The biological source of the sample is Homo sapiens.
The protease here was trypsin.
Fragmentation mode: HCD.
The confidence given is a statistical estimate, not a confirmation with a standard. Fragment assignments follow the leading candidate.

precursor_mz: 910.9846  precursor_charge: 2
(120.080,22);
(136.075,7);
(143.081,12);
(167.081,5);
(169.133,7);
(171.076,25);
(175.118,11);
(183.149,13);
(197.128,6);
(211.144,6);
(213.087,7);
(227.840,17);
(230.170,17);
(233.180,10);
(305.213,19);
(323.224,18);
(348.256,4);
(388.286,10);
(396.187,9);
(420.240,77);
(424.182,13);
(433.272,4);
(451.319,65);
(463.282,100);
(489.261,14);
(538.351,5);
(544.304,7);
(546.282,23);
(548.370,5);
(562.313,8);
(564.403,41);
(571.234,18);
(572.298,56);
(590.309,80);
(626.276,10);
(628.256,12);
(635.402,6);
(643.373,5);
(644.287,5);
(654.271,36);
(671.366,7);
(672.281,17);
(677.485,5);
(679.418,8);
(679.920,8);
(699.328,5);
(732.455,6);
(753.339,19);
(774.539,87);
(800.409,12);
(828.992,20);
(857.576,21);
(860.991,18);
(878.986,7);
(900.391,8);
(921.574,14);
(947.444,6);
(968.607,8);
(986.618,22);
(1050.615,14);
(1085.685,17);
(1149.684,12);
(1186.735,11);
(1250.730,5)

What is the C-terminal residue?
Lysine (K)

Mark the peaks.
451.319,y1
564.403,y2
677.485,y3
774.539,y4
921.574,y5
1050.615,y6
1149.684,y7
1250.730,y8
420.240,b1
571.234,b2
672.281,b3
900.391,b5
857.576,y5-CH4SO
986.618,y6-CH4SO
1085.685,y7-CH4SO
1186.735,y8-CH4SO
654.271,b3-H2O
753.339,b4-H2O
644.287,a3
878.986,parent-CH4SO++
305.213,cleaved tag

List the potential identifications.
(tmtpro)-DC(triox)TVEM(ox)PILK(tmtpro)
Confidence: probable, 90%

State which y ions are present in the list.
y1, y2, y3, y4, y5, y6, y7 and y8.

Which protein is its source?
C-terminal-binding protein 1 (CTBP1, Q13363), residues 37 to 46 (shared; other genes: 1).

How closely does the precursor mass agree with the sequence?
The error is -0.6 ppm, given a calculated m/z of 910.9851.

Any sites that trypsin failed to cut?
None.